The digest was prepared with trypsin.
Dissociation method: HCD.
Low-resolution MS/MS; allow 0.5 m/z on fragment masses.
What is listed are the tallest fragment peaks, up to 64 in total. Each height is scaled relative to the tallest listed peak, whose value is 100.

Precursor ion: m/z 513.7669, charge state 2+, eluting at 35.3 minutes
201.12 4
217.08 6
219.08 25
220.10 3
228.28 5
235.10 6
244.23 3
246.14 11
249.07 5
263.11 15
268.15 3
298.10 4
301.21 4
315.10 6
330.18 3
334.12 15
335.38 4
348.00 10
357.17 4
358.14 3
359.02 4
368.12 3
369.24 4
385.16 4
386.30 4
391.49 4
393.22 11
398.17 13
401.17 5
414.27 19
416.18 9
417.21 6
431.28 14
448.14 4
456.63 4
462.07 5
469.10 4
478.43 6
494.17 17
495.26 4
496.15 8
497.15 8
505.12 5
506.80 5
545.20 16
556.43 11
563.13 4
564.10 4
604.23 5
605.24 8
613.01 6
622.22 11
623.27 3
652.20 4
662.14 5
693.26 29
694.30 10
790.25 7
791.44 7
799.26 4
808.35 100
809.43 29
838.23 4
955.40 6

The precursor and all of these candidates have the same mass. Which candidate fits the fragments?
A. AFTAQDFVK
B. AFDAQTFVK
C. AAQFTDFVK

B fits best. Match counts for b and y ions: 7 for A, 10 for B and 4 for C.

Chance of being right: 99%
Fragment assignments: 201.12 b2-18, 219.08 b2, 246.14 y2, 334.12 b3, 393.22 y3, 494.17 y4, 495.26 y4 isotope, 604.23 y5-18, 605.24 y5-17, 622.22 y5, 623.27 y5 isotope, 693.26 y6, 694.30 y6 isotope, 808.35 y7, 809.43 y7 isotope, 955.40 y8